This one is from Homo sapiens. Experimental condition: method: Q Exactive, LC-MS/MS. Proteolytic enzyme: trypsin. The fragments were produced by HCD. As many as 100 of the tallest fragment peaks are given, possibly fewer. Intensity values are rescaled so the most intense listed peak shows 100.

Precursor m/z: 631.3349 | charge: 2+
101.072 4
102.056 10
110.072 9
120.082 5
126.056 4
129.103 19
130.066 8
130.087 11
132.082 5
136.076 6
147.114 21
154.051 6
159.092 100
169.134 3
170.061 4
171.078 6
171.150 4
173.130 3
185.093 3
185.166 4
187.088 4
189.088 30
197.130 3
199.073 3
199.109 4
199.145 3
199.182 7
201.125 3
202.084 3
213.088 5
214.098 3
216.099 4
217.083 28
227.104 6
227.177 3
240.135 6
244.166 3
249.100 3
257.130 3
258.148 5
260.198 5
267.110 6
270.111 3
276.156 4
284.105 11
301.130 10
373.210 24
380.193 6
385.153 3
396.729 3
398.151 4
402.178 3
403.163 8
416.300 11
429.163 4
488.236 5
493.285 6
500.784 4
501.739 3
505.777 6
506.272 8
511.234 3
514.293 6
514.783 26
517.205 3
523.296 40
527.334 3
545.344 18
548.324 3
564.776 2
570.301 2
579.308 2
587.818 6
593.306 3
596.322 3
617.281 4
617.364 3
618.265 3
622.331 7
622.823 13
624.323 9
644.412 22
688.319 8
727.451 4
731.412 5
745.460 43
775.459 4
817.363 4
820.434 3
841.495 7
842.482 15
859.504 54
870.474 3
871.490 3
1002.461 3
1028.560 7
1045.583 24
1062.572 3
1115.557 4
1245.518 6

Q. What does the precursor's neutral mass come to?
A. With 1.00728 as the proton mass, (m/z − 1.00728) × 2 = 1260.655 Da.

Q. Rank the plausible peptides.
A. SEWNTVERLK 99%

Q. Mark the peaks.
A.
imm W: 159.092
y(7): 859.504
y(6): 745.460
y(8)²⁺: 523.296
a(2): 189.088
b(2): 217.083
y(8)-NH3²⁺: 514.783
y(8): 1045.583
y(5): 644.412
y(1): 147.114
y(1)-H2O: 129.103
y(4): 545.344
y(7)-NH3: 842.482
precursor-NH3²⁺: 622.823
y(1)-NH3: 130.087
y(3): 416.300
imm E: 102.056
internal-WN: 301.130
b(3): 403.163
y(8)-NH3: 1028.560
precursor-H2O²⁺: 622.331
y(7)-H2O: 841.495
y(8)-H2O²⁺: 514.293
y(9)²⁺: 587.818
y(2): 260.198
b(9): 1115.557
internal-NT: 216.099
y(6)-H2O: 727.451
b(8): 1002.461
internal-TV-CO: 173.130
internal-TV: 201.125
b(4): 517.205
b(3)-H2O: 385.153
b(2)-H2O: 199.073
internal-WNT: 402.178
y(4)-H2O: 527.334
b(8)²⁺: 501.739
y(9)-NH3²⁺: 579.308
Probable co-eluting peptide: ILEHMPVSNQKPDTDEAEDPEK (4+, m/z 631.30): b(2) 227.177, y(2) 276.156, y(3) 373.210, y(4) 488.236, y(5) 617.281, b(5) 624.323, y(6) 688.319, y(7) 817.363, y(11) 1245.518